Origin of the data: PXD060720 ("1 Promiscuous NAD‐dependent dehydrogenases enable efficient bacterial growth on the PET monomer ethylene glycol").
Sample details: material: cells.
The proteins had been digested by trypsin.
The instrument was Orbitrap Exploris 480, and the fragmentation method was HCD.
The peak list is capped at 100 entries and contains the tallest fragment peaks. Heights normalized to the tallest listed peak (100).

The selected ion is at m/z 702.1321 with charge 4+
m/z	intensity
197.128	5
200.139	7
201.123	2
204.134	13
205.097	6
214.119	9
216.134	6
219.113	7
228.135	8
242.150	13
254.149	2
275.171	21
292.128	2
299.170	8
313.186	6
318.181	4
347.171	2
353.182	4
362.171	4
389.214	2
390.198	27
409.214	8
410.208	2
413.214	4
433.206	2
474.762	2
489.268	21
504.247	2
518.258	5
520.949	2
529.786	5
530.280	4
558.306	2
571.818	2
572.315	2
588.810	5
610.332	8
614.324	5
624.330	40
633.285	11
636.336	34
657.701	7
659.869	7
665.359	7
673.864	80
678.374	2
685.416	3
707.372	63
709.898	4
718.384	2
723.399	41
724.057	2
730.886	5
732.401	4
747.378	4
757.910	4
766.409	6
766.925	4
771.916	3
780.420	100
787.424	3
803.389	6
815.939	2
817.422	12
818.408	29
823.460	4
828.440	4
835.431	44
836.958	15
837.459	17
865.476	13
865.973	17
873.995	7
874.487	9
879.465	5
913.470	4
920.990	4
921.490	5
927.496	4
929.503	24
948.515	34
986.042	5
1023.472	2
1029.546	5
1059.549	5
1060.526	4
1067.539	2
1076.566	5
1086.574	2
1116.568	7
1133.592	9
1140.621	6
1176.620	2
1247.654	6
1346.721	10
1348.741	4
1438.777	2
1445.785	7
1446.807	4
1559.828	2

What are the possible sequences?
  GFSKPNRLEFAVVNLGQLQAFVDAGK, probability 99%

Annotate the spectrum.
internal NL-CO at 200.139 | y2 at 204.134 | b2 at 205.097 | internal VN at 214.119 | internal SK at 216.134 | internal FA at 219.113 | internal NL at 228.135 | internal QL at 242.150 | y3 at 275.171 | b3 at 292.128 | internal LGQ at 299.170 | internal SKP at 313.186 | internal FAV at 318.181 | internal QAF at 347.171 | internal FVD at 362.171 | y4 at 390.198 | y8-H2O++ at 409.214 | internal NLGQ at 413.214 | internal AFVD at 433.206 | y9++ at 474.762 | y5 at 489.268 | y10-H2O++ at 529.786 | y10-NH3++ at 530.280 | b15+++ at 558.306 | b10++ at 588.810 | internal PNRLE at 610.332 | b11++ at 624.330 | y6 at 636.336 | b18+++ at 657.701 | b12++ at 673.864 | y7 at 707.372 | b13++ at 723.399 | b20+++ at 724.057 | b14++ at 780.420 | b7 at 787.424 | y8-H2O at 817.422 | y8-NH3 at 818.408 | b15-NH3++ at 828.440 | y8 at 835.431 | b15++ at 836.958 | b15++ M+1 at 837.459 | b16++ at 865.476 | b16++ M+1 at 865.973 | b17-NH3++ at 920.990 | b17-NH3++ M+1 at 921.490 | b17++ at 929.503 | y9 at 948.515 | b18++ at 986.042 | b9 at 1029.546 | y10-NH3 at 1059.549 | y10 at 1076.566 | y11-NH3 at 1116.568 | y11 at 1133.592 | b10 at 1176.620 | b11 at 1247.654 | b12 at 1346.721 | b13 at 1445.785 | b14 at 1559.828

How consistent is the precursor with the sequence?
Theoretical m/z 702.1316; mass error +0.7 ppm.

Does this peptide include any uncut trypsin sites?
1, C-terminal to R7.

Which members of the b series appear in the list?
b2, b3, b7, b9, b10, b11, b12, b13, b14, b15, b16, b17, b18 and b20.